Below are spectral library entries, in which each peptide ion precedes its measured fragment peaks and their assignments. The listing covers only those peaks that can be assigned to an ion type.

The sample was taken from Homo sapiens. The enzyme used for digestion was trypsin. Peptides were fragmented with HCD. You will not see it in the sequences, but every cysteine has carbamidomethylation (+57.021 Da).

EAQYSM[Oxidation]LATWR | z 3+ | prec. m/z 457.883
101.071 ... 330 imm Q
102.055 ... 174 a1+
136.076 ... 325 imm Y
158.092 ... 60 y1-NH3+
173.092 ... 138 a2+
175.119 ... 370 y1+
183.076 ... 321 b2-H2O+
185.127 ... 105 int LA
200.103 ... 127 int AQ
235.074 ... 105 int SM[Oxidation]
311.134 ... 553 b3-H2O+
329.146 ... 63 b3+
361.198 ... 178 y2+
462.245 ... 999 y3+
474.198 ... 108 b4-H2O+
515.272 ... 140 y4-H2O+
533.282 ... 775 y4+
561.229 ... 113 b5-H2O+
628.357 ... 92 y5-H2O+
646.366 ... 484 y5+
708.265 ... 60 b6-H2O+
726.276 ... 79 b6+
Confidence: 0.99